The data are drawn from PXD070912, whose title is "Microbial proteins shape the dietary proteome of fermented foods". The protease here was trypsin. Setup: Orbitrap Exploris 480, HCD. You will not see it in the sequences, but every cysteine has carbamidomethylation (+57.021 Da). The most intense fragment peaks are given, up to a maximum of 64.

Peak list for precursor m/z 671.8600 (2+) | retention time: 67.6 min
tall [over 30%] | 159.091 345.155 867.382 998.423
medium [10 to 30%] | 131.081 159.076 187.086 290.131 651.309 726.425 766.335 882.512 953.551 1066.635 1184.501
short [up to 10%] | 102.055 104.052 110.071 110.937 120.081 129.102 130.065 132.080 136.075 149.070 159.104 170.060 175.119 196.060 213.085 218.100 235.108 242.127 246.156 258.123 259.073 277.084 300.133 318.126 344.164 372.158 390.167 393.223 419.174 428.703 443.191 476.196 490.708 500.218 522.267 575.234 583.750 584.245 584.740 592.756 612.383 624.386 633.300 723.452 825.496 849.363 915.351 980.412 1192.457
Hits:
* EM[Oxidation]LAGVNPNLIR, very high
Monoisotopic mass: 1341.7075 Da
Precursor error: -1.5 ppm
Explained intensity: 18%
Backbone bonds with an ion: 7 of 11
Neutral mass: 1341.705 Da
Ions assigned: 102.06 -> a1, 104.05 -> imm M, 175.12 -> y1, 213.09 -> b2-CH4SO, 259.07 -> b2-H2O, 277.08 -> b2, 372.16 -> b3-H2O, 390.17 -> b3, 443.19 -> b4-H2O, 500.22 -> b5-H2O, 612.38 -> y5, 726.43 -> y6, 825.50 -> y7, 882.51 -> y8, 953.55 -> y9, 1066.64 -> y10
Likely co-fragmented peptide: SAWMTDEEFAR [z=2] - 159.08 -> b2, 246.16 -> y2, 345.16 -> b3, 393.22 -> y3, 476.20 -> b4, 522.27 -> y4, 651.31 -> y5, 766.34 -> y6, 867.38 -> y7, 998.42 -> y8, 1184.50 -> y9